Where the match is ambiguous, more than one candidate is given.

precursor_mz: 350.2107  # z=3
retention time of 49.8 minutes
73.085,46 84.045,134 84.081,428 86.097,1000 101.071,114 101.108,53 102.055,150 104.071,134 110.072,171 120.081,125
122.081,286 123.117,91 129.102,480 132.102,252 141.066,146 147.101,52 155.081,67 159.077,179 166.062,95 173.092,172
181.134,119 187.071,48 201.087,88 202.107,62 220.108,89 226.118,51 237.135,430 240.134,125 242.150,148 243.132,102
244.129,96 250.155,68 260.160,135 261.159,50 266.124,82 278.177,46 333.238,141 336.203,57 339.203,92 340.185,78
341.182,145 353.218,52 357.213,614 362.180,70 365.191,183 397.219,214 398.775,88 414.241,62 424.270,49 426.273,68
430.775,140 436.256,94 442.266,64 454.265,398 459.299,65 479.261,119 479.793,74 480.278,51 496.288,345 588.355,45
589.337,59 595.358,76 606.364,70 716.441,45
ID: KDIPVVHQL 0.99
Mods: none | Elemental formula: C48H81N13O13 | Monoisotopic mass: 1047.6077 Da | Error: +2.5 ppm | Bonds covered: 7 of 8 | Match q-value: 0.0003 | From protein: Glycylpeptide N-tetradecanoyltransferase 1 (NMT1, P30419) | Residues: 344-352 | Observed mass: 1047.610 Da
Fragment assignments:
73.085,46[?] 84.045,134[immonium Q-NH3] 84.081,428[immonium K-NH3] 86.097,1000[immonium L/I] 101.071,114[immonium Q] 101.108,53[a1] 102.055,150[?] 104.071,134[?] 110.072,171[immonium H] 120.081,125[?]
122.081,286[?] 123.117,91[?] 129.102,480[?] 132.102,252[y1] 141.066,146[?] 147.101,52[?] 155.081,67[?] 159.077,179[?] 166.062,95[?] 173.092,172[?]
181.134,119[?] 187.071,48[?] 201.087,88[?] 202.107,62[?] 220.108,89[?] 226.118,51[b2-H2O] 237.135,430[int. VH] 240.134,125[y4-NH3^2+] 242.150,148[y2-H2O] 243.132,102[y2-NH3]
244.129,96[b2] 250.155,68[?] 260.160,135[y2] 261.159,50[?] 266.124,82[int. HQ] 278.177,46[?] 333.238,141[?] 336.203,57[int. VVH] 339.203,92[b3-H2O] 340.185,78[b3-NH3]
341.182,145[?] 353.218,52[?] 357.213,614[b3] 362.180,70[?] 365.191,183[int. VHQ] 397.219,214[y3] 398.775,88[?] 414.241,62[?] 424.270,49[?] 426.273,68[a4]
430.775,140[?] 436.256,94[b4-H2O] 442.266,64[?] 454.265,398[b4] 459.299,65[?] 479.261,119[y4-NH3] 479.793,74[?] 480.278,51[?] 496.288,345[y4] 588.355,45[?]
589.337,59[?] 595.358,76[y5] 606.364,70[?] 716.441,45[?]

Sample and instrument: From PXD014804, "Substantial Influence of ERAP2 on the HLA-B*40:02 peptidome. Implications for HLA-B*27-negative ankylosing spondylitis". Organism of origin: Homo sapiens. Experimental condition: strain: HMy2.C1R transfected with HLA-B*40:02; material: B lymphoblastoid cells; extract: HLA class I-bound peptides (W6/32 immunoaffinity, acid elution). No protease was used to prepare these peptides. MS instrument: Q Exactive | fragmentation: HCD.